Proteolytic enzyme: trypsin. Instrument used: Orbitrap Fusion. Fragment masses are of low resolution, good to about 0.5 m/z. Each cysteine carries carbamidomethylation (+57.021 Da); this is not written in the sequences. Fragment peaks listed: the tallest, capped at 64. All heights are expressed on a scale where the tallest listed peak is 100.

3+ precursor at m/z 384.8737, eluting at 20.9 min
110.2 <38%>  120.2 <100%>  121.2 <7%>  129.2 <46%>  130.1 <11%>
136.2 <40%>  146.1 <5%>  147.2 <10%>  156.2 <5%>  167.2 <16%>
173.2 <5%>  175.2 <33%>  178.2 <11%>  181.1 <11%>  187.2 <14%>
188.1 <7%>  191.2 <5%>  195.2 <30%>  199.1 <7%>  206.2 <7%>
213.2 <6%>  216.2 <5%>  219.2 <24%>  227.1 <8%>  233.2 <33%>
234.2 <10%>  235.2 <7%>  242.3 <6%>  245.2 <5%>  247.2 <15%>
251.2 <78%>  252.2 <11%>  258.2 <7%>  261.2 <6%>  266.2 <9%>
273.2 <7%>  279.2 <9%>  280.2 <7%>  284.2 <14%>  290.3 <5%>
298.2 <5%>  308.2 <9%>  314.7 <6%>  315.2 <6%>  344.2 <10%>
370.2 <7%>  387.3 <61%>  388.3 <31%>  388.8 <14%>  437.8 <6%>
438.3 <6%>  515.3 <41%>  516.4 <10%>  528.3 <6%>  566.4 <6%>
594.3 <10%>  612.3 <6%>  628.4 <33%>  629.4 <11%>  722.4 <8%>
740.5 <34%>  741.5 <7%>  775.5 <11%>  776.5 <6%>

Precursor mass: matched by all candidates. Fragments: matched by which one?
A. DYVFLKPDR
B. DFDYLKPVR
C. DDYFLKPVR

DYVFLKPDR, labeled A.

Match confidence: near certain
What each peak is: 120.2 = imm F, 136.2 = imm Y, 175.2 = y1, 251.2 = a2, 258.2 = y4++, 261.2 = b2-H2O, 273.2 = y2-NH3, 279.2 = b2, 290.3 = y2, 314.7 = y5++, 370.2 = y3-NH3, 387.3 = y3, 437.8 = y7++, 515.3 = y4, 516.4 = y4 M+1, 628.4 = y5, 629.4 = y5 M+1, 775.5 = y6, 776.5 = y6 M+1